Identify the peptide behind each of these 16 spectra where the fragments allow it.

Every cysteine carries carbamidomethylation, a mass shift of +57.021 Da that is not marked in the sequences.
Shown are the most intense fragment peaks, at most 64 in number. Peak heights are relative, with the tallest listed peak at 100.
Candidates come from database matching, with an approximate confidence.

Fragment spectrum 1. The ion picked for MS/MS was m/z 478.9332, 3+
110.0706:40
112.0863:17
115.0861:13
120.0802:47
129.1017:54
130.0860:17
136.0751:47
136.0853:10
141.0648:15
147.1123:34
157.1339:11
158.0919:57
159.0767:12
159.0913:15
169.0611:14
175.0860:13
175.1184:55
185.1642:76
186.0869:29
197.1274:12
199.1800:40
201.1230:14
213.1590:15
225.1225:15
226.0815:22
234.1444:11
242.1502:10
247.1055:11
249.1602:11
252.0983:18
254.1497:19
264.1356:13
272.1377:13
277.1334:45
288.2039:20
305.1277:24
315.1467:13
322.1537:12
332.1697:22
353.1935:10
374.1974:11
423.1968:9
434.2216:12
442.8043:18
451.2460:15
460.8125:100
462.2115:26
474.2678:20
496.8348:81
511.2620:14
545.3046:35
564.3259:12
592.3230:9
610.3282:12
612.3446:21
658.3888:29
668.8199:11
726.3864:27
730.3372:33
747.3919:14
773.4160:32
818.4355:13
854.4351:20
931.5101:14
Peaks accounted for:
| m/z | ion |
|---|---|
| 147.1123 | y1 +K |
| 353.1935 | y3 +S(-18.01)H |
| 511.2620 | y5 +AS |
| 610.3282 | y6 +V |
| 747.3919 | y7 +H |
| 374.1974 | y7²⁺ |
| 818.4355 | y8 +A |
| 931.5101 | y9 +L |
| 213.1590 | b2 +VI |
| 129.1017 | y1-H2O |
| 130.0860 | y1-NH3 |
| 423.1968 | y4-NH3 |
| 592.3230 | y6-H2O |
| 185.1642 | a2 |
| 110.0706 | immonium H |
| 136.0751 | immonium Y |
Potential peptides:
- VIQYLAHVASS(-18.01)HK (60%)
- VIQYLAHVAS(-18.01)SHK (10%)

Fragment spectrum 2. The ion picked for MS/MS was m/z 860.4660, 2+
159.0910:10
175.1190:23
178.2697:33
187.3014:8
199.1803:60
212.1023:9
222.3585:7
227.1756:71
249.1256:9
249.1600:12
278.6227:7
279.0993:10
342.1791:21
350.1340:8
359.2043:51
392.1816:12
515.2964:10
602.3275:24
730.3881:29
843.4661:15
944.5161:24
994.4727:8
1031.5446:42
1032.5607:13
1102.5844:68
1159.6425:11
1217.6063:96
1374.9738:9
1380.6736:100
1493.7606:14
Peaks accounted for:
| m/z | ion |
|---|---|
| 175.1190 | y1 +R |
| 359.2043 | y3 +PS |
| 1102.5844 | y11 |
| 1217.6063 | y12 +S(+27.99) |
| 1380.6736 | y13 +Y |
| 1493.7606 | y14 +I |
| 227.1756 | b2 +LL |
| 342.1791 | y3-NH3 |
| 199.1803 | a2 |
| 279.0993 | internal YS(+27.99) |
| 392.1816 | internal IYS(+27.99) |
Potential peptides:
- LLIYS(+27.99)GSTLQSGIPSR (40%)

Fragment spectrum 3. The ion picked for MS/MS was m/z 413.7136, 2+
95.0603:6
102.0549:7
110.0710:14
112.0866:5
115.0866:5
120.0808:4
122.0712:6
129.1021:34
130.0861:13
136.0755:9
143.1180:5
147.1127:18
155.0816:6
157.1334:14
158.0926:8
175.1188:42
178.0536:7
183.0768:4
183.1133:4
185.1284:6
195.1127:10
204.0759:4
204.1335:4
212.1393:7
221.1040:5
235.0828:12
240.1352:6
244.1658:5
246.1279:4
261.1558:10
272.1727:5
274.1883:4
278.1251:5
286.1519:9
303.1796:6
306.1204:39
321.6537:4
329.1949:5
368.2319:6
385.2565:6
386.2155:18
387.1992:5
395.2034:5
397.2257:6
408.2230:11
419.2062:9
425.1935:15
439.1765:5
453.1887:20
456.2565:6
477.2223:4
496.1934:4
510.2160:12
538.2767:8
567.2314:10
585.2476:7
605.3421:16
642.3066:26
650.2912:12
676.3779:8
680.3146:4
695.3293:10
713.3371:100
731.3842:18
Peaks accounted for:
| m/z | ion |
|---|---|
| 147.1127 | y1 +K |
| 204.1335 | y2 +G |
| 261.1558 | y3 +G |
| 408.2230 | y4 +F |
| 321.6537 | y6²⁺ +D(-18.01)H |
| 713.3371 | y7 +A |
| 185.1284 | b2 +LA |
| 419.2062 | b4 +D(-18.01)H |
| 680.3146 | b7 +FGG |
| 129.1021 | y1-H2O |
| 130.0861 | y1-NH3 |
| 695.3293 | y7-H2O |
| 157.1334 | a2 |
| 306.1204 | internal AD(-18.01)H |
| 453.1887 | internal AD(-18.01)HF |
| 110.0710 | immonium H |
| 120.0808 | immonium F |
Potential peptides:
- LAD(-18.01)HFGGK (90%)
Matched intensity: 44%
Cleavages seen: 6 of 7

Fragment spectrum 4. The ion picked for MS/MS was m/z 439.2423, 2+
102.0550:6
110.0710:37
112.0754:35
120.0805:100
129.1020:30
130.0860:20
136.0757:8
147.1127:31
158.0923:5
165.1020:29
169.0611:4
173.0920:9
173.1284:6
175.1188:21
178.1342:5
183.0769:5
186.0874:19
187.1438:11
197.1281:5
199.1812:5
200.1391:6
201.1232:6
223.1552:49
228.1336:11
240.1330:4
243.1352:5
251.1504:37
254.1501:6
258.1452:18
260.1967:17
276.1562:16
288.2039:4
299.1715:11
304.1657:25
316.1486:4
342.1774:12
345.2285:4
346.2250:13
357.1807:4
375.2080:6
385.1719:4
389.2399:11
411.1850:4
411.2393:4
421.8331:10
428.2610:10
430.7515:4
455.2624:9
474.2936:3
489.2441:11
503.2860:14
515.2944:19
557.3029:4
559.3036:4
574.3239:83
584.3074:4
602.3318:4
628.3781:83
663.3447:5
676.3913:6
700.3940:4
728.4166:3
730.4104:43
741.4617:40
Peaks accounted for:
| m/z | ion |
|---|---|
| 147.1127 | y1 +K |
| 276.1562 | y2 +E |
| 389.2399 | y3 +L |
| 503.2860 | y4 +N |
| 574.3239 | y5 +A |
| 730.4104 | y6 +K(+27.99) |
| 304.1657 | b2 +FK(+27.99) |
| 375.2080 | b3 +A |
| 489.2441 | b4 +N |
| 602.3318 | b5 +L |
| 129.1020 | y1-H2O |
| 130.0860 | y1-NH3 |
| 258.1452 | y2-H2O |
| 557.3029 | y5-NH3 |
| 357.1807 | b6-H2O²⁺ |
| 299.1715 | internal ANL |
| 342.1774 | internal K(+27.99)AN |
| 455.2624 | internal K(+27.99)ANL |
| 102.0550 | immonium E |
| 120.0805 | immonium F |
Potential peptides:
- FK(+27.99)ANLEK (90%)
Matched intensity: 44%
Cleavages seen: 6 of 6

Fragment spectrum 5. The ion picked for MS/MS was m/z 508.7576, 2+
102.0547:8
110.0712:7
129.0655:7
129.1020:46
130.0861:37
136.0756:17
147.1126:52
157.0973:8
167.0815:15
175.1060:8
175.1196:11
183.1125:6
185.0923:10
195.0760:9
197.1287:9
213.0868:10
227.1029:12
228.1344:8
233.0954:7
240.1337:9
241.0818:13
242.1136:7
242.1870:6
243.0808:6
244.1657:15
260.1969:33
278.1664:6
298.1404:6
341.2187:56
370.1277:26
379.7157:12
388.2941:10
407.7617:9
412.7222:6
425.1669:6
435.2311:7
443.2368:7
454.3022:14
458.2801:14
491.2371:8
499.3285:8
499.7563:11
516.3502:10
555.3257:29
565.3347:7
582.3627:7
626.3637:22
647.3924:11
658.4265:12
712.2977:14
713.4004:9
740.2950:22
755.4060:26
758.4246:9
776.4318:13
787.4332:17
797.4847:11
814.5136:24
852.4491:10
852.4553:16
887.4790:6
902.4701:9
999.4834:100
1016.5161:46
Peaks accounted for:
| m/z | ion |
|---|---|
| 147.1126 | y1 +K |
| 260.1969 | y2 +I |
| 388.2941 | y3 +K |
| 516.3502 | y4 +Q |
| 647.3924 | y5 +M |
| 776.4318 | y6 +E |
| 241.0818 | b2 +EE(-18.01) |
| 370.1277 | b3 +E |
| 129.1020 | y1-H2O |
| 130.0861 | y1-NH3 |
| 242.1870 | y2-H2O |
| 499.3285 | y4-NH3 |
| 758.4246 | y6-H2O |
| 379.7157 | y6-H2O²⁺ |
| 435.2311 | y7-H2O²⁺ |
| 740.2950 | b6-NH3 |
| 102.0547 | a1 |
| 213.0868 | a2 |
| 499.7563 | p-H2O²⁺ |
Potential peptides:
- EE(-18.01)EMQKIK (40%)
- E(-18.01)EEMQKIK (35%)
- EEE(-18.01)MQKIK (15%)

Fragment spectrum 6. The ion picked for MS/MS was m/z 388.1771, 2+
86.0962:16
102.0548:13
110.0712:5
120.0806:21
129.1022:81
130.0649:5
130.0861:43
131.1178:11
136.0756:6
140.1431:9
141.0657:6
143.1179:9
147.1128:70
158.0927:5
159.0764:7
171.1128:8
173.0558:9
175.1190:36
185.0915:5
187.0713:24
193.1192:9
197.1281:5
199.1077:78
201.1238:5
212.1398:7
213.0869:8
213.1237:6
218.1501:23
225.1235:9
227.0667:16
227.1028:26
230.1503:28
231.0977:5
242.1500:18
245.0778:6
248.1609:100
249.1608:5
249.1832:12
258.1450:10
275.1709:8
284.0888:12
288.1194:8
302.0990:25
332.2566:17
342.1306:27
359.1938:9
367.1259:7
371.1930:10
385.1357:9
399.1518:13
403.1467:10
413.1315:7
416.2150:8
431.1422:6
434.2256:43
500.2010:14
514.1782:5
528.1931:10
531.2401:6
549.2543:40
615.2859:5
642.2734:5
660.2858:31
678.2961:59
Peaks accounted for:
| m/z | ion |
|---|---|
| 147.1128 | y1 +K |
| 248.1609 | y2 +T |
| 434.2256 | y4 +GE |
| 549.2543 | y5 +D |
| 678.2961 | y6 +E |
| 227.1028 | b2 +PE |
| 342.1306 | b3 +D |
| 399.1518 | b4 +G |
| 528.1931 | b5 +E |
| 129.1022 | y1-H2O |
| 130.0861 | y1-NH3 |
| 230.1503 | y2-H2O |
| 359.1938 | y3-H2O |
| 416.2150 | y4-H2O |
| 531.2401 | y5-H2O |
| 660.2858 | y6-H2O |
| 199.1077 | a2 |
| 500.2010 | a5 |
| 159.0764 | internal GE-CO |
| 173.0558 | internal DG |
| 187.0713 | internal GE |
| 213.0869 | internal ET-H2O |
| 227.0667 | internal ED-H2O |
| 231.0977 | internal ET |
| 245.0778 | internal ED |
| 284.0888 | internal EDG-H2O |
| 288.1194 | internal GET |
| 302.0990 | internal EDG |
| 403.1467 | internal DGET |
| 431.1422 | internal EDGE |
| 102.0548 | immonium E |
Potential peptides:
- PEDGETK (99%)
Matched intensity: 72%
Cleavages seen: 6 of 6
Cleavage: one end was not made by the enzyme

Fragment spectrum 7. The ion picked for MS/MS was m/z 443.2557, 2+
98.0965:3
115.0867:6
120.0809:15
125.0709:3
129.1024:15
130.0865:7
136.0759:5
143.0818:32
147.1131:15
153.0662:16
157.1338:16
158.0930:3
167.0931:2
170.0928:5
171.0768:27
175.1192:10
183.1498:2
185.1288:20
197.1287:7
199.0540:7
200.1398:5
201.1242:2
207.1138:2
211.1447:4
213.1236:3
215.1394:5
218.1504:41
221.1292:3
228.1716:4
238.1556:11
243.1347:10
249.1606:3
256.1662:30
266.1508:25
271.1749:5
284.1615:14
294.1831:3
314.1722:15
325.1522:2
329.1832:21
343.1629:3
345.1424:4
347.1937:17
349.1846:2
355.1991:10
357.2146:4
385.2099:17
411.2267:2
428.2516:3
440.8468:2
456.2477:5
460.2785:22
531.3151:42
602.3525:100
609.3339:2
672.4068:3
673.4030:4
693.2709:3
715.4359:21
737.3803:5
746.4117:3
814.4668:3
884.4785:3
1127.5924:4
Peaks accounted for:
| m/z | ion |
|---|---|
| 147.1131 | y1 +K |
| 218.1504 | y2 +A |
| 347.1937 | y3 +E |
| 460.2785 | y4 +L |
| 531.3151 | y5 +A |
| 602.3525 | y6 +A |
| 715.4359 | y7 +I |
| 171.0768 | b2 +ST(-18.01) |
| 284.1615 | b3 +I |
| 355.1991 | b4 +A |
| 129.1024 | y1-H2O |
| 130.0865 | y1-NH3 |
| 200.1398 | y2-H2O |
| 201.1242 | y2-NH3 |
| 329.1832 | y3-H2O |
| 153.0662 | b2-H2O |
| 266.1508 | b3-H2O |
| 143.0818 | a2 |
| 256.1662 | a3 |
| 157.1338 | internal IA-CO |
| 185.1288 | internal IA |
| 197.1287 | internal T(-18.01)I |
| 215.1394 | internal LE-CO |
| 243.1347 | internal LE |
| 314.1722 | internal ALE |
| 385.2099 | internal AALE |
Potential peptides:
- ST(-18.01)IAALEAK (45%)
- S(-18.01)TIAALEAK (40%)

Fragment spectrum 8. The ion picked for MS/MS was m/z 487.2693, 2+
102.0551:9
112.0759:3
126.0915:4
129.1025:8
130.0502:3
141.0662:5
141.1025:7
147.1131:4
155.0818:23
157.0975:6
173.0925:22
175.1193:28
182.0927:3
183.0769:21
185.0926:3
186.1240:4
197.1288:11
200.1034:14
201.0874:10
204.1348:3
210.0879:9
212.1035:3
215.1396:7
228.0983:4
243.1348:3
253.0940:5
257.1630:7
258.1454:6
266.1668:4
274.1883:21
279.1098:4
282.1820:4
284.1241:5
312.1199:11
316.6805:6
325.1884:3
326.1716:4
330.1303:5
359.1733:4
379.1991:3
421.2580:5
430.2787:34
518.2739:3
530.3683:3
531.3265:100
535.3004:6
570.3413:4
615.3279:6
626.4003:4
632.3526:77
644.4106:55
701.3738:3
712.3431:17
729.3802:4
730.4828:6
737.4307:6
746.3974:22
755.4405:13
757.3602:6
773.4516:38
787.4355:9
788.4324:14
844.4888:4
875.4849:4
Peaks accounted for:
| m/z | ion |
|---|---|
| 175.1193 | y1 +R |
| 274.1883 | y2 +V |
| 430.2787 | y3 +K(+27.99) |
| 531.3265 | y4 +T |
| 266.1668 | y4²⁺ |
| 644.4106 | y5 +L |
| 773.4516 | y6 +E |
| 844.4888 | y7 +A |
| 201.0874 | b2 +EA |
| 330.1303 | b3 +E |
| 257.1630 | y2-NH3 |
| 626.4003 | y5-H2O |
| 755.4405 | y6-H2O |
| 183.0769 | b2-H2O |
| 312.1199 | b3-H2O |
| 102.0551 | a1 |
| 173.0925 | a2 |
| 197.1288 | internal LT-H2O |
| 215.1396 | internal LT |
| 243.1348 | internal EL |
| 258.1454 | internal TK(+27.99) |
Potential peptides:
- EAELTK(+27.99)VR (90%)
Matched intensity: 55%
Cleavages seen: 7 of 7

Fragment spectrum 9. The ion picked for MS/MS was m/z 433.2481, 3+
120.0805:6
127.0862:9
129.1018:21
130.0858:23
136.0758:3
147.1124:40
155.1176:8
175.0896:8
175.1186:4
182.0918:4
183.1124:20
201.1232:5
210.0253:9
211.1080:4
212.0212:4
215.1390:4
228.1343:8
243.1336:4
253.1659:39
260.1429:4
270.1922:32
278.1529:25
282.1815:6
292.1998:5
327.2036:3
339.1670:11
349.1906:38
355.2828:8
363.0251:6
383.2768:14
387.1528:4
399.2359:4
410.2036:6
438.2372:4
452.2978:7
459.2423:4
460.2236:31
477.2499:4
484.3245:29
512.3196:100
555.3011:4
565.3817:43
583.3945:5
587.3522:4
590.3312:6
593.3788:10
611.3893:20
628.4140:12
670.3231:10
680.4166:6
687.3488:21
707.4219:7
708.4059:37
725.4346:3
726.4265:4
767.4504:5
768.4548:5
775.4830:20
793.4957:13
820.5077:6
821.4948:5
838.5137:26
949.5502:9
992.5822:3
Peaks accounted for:
| m/z | ion |
|---|---|
| 147.1124 | y1 +K |
| 278.1529 | y2 +M |
| 349.1906 | y3 +A |
| 477.2499 | y4 +Q |
| 590.3312 | y5 +L |
| 687.3488 | y6 +N(-17.03) |
| 270.1922 | b2 +LR |
| 383.2768 | b3 +L |
| 512.3196 | b4 +E |
| 611.3893 | b5 +V |
| 708.4059 | b6 +N(-17.03) |
| 821.4948 | b7 +L |
| 949.5502 | b8 +Q |
| 129.1018 | y1-H2O |
| 130.0858 | y1-NH3 |
| 260.1429 | y2-H2O |
| 459.2423 | y4-H2O |
| 460.2236 | y4-NH3 |
| 670.3231 | y6-NH3 |
| 253.1659 | b2-NH3 |
| 127.0862 | b2-NH3²⁺ |
| 593.3788 | b5-H2O |
| 355.2828 | a3 |
| 484.3245 | a4 |
| 583.3945 | a5 |
| 793.4957 | a7 |
| 183.1124 | internal N(-17.03)L-CO |
| 211.1080 | internal N(-17.03)L |
| 215.1390 | internal LE-CO |
| 243.1336 | internal LE |
| 339.1670 | internal N(-17.03)LQ |
| 399.2359 | internal RLE |
| 410.2036 | internal N(-17.03)LQA |
| 438.2372 | internal VN(-17.03)LQ |
Potential peptides:
- LRLEVN(-17.03)LQAMK (75%)

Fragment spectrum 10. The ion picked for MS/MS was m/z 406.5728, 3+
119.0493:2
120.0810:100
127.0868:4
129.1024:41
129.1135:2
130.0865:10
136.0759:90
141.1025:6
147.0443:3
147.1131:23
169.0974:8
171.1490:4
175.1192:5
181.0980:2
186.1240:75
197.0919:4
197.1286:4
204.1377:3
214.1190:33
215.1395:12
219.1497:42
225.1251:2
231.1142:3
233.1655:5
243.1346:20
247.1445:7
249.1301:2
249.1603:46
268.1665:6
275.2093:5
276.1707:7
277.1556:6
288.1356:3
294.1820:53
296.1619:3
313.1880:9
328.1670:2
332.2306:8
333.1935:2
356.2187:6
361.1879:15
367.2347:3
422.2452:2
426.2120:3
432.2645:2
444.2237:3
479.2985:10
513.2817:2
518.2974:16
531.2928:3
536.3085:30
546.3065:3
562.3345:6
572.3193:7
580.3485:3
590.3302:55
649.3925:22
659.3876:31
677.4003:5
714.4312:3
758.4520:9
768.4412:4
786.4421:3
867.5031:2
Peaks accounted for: none
Potential peptides: no confident match

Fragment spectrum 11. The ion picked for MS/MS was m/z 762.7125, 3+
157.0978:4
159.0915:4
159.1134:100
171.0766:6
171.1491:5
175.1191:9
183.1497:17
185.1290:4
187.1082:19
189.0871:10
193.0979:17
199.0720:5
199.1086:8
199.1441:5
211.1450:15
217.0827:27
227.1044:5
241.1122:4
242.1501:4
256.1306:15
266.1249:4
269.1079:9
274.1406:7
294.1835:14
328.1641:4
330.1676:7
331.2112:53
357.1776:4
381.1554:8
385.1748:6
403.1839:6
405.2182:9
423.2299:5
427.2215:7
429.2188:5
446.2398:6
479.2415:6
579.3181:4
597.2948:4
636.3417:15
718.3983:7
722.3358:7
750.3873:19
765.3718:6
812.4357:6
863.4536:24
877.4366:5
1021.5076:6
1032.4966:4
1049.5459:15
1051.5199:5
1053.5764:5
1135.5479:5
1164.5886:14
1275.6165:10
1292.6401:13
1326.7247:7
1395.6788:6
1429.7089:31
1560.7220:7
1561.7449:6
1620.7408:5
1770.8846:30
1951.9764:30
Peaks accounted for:
| m/z | ion |
|---|---|
| 294.1835 | y2 +FK |
| 423.2299 | y3 +E |
| 579.3181 | y4 +K(+27.99) |
| 636.3417 | y5 +G |
| 750.3873 | y6 +N |
| 863.4536 | y7 +L |
| 1049.5459 | y8 +W |
| 1164.5886 | y9 +D |
| 1292.6401 | y10 +Q |
| 1429.7089 | y11 +H |
| 1560.7220 | y12 +M |
| 1770.8846 | y14 +PI |
| 187.1082 | b2 +SV |
| 274.1406 | b3 +S |
| 403.1839 | b4 +E |
| 405.2182 | y3-H2O |
| 1032.4966 | y8-NH3 |
| 1275.6165 | y10-NH3 |
| 877.4366 | y14-NH3²⁺ |
| 256.1306 | b3-H2O |
| 385.1748 | b4-H2O |
| 159.1134 | a2 |
| 183.1497 | internal LP-CO |
| 189.0871 | internal SE-CO |
| 199.0720 | internal SE-H2O |
| 211.1450 | internal LP |
| 217.0827 | internal SE |
| 241.1122 | internal MH-CO |
| 266.1249 | internal HQ |
| 269.1079 | internal MH |
| 328.1641 | internal NGK(+27.99) |
| 330.1676 | internal SEL |
| 381.1554 | internal HQD |
| 427.2215 | internal SELP |
| 722.3358 | internal PIMHQD |
| 159.0915 | immonium W |
Potential peptides:
- SVSELPIMHQDWLNGK(+27.99)EFK (90%)
Matched intensity: 68%
Cleavages seen: 15 of 18

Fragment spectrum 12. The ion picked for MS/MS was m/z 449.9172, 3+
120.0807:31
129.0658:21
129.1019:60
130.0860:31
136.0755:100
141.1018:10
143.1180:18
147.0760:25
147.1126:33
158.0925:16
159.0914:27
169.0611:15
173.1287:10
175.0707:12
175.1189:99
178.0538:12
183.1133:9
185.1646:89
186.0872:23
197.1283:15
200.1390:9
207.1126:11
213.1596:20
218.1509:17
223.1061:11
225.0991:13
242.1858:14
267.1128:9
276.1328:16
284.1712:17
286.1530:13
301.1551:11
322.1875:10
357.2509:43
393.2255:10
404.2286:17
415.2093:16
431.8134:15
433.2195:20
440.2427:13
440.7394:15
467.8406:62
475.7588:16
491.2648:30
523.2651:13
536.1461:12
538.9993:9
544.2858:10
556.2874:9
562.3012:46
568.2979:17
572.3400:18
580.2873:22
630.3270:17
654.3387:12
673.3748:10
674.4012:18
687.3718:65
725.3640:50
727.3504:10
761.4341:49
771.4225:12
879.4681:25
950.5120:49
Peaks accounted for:
| m/z | ion |
|---|---|
| 147.1126 | y1 +K |
| 284.1712 | y2 +H |
| 207.1126 | y3²⁺ +E |
| 879.4681 | y7 |
| 440.2427 | y7²⁺ |
| 950.5120 | y8 +A |
| 475.7588 | y8²⁺ |
| 568.2979 | y10²⁺ +GQ |
| 213.1596 | b2 +VL |
| 129.1019 | y1-H2O |
| 130.0860 | y1-NH3 |
| 185.1646 | a2 |
| 242.1858 | a3 |
Potential peptides:
- VLGQAKQE(-18.01)VEHK (50%)
- VLGQAKQEVE(-18.01)HK (30%)

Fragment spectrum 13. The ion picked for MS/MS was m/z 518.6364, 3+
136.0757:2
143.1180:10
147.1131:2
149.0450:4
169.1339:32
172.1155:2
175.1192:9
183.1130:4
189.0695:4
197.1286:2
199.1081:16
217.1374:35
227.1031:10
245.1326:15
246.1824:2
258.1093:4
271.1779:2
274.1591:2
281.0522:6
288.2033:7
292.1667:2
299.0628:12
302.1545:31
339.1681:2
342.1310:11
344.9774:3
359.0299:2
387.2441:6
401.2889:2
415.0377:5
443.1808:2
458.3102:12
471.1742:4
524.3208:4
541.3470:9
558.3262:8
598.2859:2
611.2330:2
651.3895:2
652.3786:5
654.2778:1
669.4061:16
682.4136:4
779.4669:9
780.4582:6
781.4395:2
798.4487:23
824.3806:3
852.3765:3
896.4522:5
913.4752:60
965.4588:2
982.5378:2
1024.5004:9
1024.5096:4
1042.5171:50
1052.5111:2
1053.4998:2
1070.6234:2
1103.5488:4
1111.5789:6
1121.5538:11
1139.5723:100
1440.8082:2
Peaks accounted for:
| m/z | ion |
|---|---|
| 147.1131 | y1 +K |
| 246.1824 | y2 +V |
| 682.4136 | y6 |
| 779.4669 | y7 +P |
| 1070.6234 | y9 +YK |
| 1440.8082 | y13 |
| 136.0757 | immonium Y |
Potential peptides:
- IN(+0.98)AAIYKPPPLEVK (40%)

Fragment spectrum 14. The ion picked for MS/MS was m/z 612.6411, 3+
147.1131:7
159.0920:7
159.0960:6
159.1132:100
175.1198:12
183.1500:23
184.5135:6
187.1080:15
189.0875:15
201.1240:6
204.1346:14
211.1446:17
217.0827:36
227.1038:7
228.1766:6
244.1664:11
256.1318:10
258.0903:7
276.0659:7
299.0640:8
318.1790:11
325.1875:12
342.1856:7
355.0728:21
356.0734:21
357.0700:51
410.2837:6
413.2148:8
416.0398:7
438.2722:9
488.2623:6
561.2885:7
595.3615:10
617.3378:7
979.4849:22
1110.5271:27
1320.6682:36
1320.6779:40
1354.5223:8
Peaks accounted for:
| m/z | ion |
|---|---|
| 147.1131 | y1 +K |
| 204.1346 | y2 +G |
| 318.1790 | y3 +N |
| 617.3378 | y5 +WL |
| 979.4849 | y8 +HQD(-18.01) |
| 1110.5271 | y9 +M |
| 1320.6682 | y11 +PI |
| 187.1080 | b2 +SV |
| 256.1318 | b3-H2O |
| 159.1132 | a2 |
| 183.1500 | internal LP-CO |
| 189.0875 | internal SE-CO |
| 211.1446 | internal LP |
| 217.0827 | internal SE |
| 342.1856 | internal PIM |
| 159.0920 | immonium W |
Potential peptides:
- SVSELPIMHQD(-18.01)WLNGK (85%)
Matched intensity: 56%
Cleavages seen: 8 of 15

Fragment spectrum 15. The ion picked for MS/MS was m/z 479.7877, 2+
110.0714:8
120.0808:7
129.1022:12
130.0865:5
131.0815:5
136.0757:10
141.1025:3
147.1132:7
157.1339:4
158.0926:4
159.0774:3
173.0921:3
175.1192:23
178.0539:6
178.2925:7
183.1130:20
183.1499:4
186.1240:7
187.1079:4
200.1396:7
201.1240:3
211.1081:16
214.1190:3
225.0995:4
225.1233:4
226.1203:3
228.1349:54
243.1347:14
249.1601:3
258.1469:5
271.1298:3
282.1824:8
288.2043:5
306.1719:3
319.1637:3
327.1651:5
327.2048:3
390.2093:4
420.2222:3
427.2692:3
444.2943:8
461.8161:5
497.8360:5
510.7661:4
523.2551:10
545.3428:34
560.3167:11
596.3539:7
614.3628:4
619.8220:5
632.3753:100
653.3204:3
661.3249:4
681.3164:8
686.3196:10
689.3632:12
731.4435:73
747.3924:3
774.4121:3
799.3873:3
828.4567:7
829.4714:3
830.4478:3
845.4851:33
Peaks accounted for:
| m/z | ion |
|---|---|
| 175.1192 | y1 +R |
| 288.2043 | y2 +L |
| 444.2943 | y3 +K(+27.99) |
| 545.3428 | y4 +T |
| 632.3753 | y5 +S |
| 731.4435 | y6 +V |
| 845.4851 | y7 +N |
| 228.1349 | b2 +LN |
| 327.2048 | b3 +V |
| 158.0926 | y1-NH3 |
| 427.2692 | y3-NH3 |
| 614.3628 | y5-H2O |
| 828.4567 | y7-NH3 |
| 211.1081 | b2-NH3 |
| 200.1396 | a2 |
| 186.1240 | internal NV-CO |
| 187.1079 | internal VS |
| 214.1190 | internal NV |
| 258.1469 | internal TK(+27.99) |
Potential peptides:
- LNVSTK(+27.99)LR (90%)
Matched intensity: 60%
Cleavages seen: 7 of 7

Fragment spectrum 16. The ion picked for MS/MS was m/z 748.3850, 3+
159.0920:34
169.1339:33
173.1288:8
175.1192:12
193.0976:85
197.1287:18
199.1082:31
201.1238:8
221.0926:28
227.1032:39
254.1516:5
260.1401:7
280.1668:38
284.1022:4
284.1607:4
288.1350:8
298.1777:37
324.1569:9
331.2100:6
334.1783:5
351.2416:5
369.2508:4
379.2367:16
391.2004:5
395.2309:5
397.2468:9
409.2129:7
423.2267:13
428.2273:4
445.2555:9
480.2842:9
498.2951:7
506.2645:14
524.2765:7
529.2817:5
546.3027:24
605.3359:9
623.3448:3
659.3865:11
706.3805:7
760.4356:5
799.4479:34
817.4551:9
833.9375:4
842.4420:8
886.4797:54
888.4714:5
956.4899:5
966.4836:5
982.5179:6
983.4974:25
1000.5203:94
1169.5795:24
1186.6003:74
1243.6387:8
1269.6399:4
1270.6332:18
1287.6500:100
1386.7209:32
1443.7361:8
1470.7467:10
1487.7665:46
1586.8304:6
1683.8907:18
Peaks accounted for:
| m/z | ion |
|---|---|
| 175.1192 | y1 +R |
| 331.2100 | y3 +GV |
| 445.2555 | y4 +N |
| 546.3027 | y5 +T |
| 659.3865 | y6 +L |
| 760.4356 | y7 +T |
| 817.4551 | y8 +G |
| 886.4797 | y9 +S(-18.01) |
| 1000.5203 | y10 +N |
| 1186.6003 | y11 +W |
| 1287.6500 | y12 +T |
| 1386.7209 | y13 +V |
| 1487.7665 | y14 +T |
| 1586.8304 | y15 +V |
| 1683.8907 | y16 +P |
| 842.4420 | y16²⁺ |
| 221.0926 | b2 +GY |
| 334.1783 | b3 +L |
| 1243.6387 | b11 |
| 428.2273 | y4-NH3 |
| 529.2817 | y5-NH3 |
| 799.4479 | y8-H2O |
| 982.5179 | y10-H2O |
| 983.4974 | y10-NH3 |
| 1169.5795 | y11-NH3 |
| 1269.6399 | y12-H2O |
| 1270.6332 | y12-NH3 |
| 1470.7467 | y14-NH3 |
| 833.9375 | y16-NH3²⁺ |
| 193.0976 | a2 |
| 169.1339 | internal PV-CO |
| 173.1288 | internal VT-CO |
| 197.1287 | internal PV |
| 199.1082 | internal PE-CO |
| 201.1238 | internal VT |
| 227.1032 | internal PE |
| 260.1401 | internal TW-CO |
| 280.1668 | internal PVT-H2O |
| 288.1350 | internal TW |
| 298.1777 | internal PVT |
| 324.1569 | internal PEP |
| 397.2468 | internal PVTV |
| 423.2267 | internal PEPV |
| 498.2951 | internal PVTVT |
| 524.2765 | internal PEPVT |
| 623.3448 | internal PEPVTV |
| 159.0920 | immonium W |
Potential peptides:
- GYLPEPVTVTWNS(-18.01)GTLTNGVR (85%)
Matched intensity: 90%
Cleavages seen: 17 of 20

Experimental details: Species in the dataset: Homo sapiens and Mus musculus. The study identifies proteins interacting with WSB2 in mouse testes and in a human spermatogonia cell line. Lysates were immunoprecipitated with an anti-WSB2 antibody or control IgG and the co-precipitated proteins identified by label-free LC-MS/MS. Experimental condition: material: testis lysate; treatment: control IgG pull-down. Digestion enzyme: trypsin. Instrument of acquisition: Orbitrap Fusion Lumos. Fragments with a clear isotope pattern were recalculated as singly charged ions.